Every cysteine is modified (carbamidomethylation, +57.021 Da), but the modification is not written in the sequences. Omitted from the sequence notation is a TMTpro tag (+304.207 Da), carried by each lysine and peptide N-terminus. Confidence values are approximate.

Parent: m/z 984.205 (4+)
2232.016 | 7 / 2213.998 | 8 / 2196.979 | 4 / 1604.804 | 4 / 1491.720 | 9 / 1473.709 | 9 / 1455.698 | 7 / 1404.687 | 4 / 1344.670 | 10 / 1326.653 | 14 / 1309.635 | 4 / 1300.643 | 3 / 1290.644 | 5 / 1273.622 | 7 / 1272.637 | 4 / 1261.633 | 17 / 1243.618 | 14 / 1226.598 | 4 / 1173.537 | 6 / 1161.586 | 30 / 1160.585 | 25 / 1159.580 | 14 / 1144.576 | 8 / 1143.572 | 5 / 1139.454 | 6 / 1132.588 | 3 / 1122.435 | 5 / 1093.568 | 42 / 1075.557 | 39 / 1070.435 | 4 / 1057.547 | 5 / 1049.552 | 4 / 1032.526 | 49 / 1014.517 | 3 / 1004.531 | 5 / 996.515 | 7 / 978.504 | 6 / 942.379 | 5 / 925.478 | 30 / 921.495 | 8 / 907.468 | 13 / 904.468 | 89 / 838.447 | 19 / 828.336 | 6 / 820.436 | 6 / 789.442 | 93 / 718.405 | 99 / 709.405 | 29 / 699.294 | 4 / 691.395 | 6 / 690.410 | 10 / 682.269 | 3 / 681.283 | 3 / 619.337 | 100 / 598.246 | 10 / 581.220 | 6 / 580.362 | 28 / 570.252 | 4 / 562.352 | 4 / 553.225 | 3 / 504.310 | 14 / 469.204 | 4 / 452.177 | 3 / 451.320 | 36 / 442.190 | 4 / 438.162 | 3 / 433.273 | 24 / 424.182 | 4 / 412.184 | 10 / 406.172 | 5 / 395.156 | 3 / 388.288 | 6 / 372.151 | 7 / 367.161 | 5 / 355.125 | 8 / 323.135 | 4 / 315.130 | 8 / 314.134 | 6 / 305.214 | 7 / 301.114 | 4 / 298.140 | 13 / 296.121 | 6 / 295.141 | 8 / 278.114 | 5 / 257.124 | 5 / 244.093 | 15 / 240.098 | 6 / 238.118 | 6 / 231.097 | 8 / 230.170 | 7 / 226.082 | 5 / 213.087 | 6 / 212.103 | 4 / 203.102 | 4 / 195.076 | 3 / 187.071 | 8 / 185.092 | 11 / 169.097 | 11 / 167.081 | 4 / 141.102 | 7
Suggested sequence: QADVADQQTTELPAENGETENQS[Phospho]PASEEEK
P(correct): 98%
PTMs: phosphorylation on S23
Calculated mass: 3932.7934 Da
Intensity explained: 80%
Protein match: Non-histone chromosomal protein HMG-14 (Hmgn1, P18608)
Protein positions: 62-91
Organism: Mus musculus
Order not shown by the fragments: T10-E11, P13-S23
Ion assignments: 451.320 y(1); 580.362 y(2); 709.405 y(3); 838.447 y(4); 925.478 y(5); 996.515 y(6); 1093.568 y(7); 433.273 b(1); 504.310 b(2); 619.337 b(3); 718.405 b(4); 789.442 b(5); 904.468 b(6); 1032.526 b(7); 1160.585 b(8); 1261.633 b(9); 1491.720 b(11); 1604.804 b(12); 562.352 y(2)-H2O; 691.395 y(3)-H2O; 820.436 y(4)-H2O; 907.468 y(5)-H2O; 978.504 y(6)-H2O; 1075.557 y(7)-H2O; 1290.644 y(9)-H3PO4; 1404.687 y(10)-H3PO4; 2232.016 y(18)-H3PO4; 1014.517 b(7)-H2O; 1243.618 b(9)-H2O; 1344.670 b(10)-H2O; 1473.709 b(11)-H2O; 690.410 a(4); 1004.531 a(7); 1132.588 a(8); 141.102 internal-PA-CO; 169.097 internal-PA; 185.092 internal-TT-H2O; 187.071 internal-AD; 203.102 internal-TT; 213.087 internal-TE-H2O; 231.097 internal-TE; 244.093 internal-DQ; 257.124 internal-QQ; 298.140 internal-PAE; 301.114 internal-ENG; 315.130 internal-ADQ; 372.151 internal-DQQ; 412.184 internal-PAEN; 469.204 internal-PAENG; 598.246 internal-PAENGE; 305.214 tag ion; 1161.586 b(8) 13C

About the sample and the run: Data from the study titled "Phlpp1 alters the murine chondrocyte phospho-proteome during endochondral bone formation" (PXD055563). The analysed material came from Mus musculus. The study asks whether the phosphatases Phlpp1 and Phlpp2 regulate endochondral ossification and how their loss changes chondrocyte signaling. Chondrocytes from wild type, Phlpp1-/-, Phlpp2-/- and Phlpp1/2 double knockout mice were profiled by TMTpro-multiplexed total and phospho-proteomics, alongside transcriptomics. Experimental condition: material: chondrocytes; extract: phosphopeptide enriched (Fe-NTA); fraction: 12. The protease here was trypsin. Mass spectrometer: Orbitrap Fusion Lumos.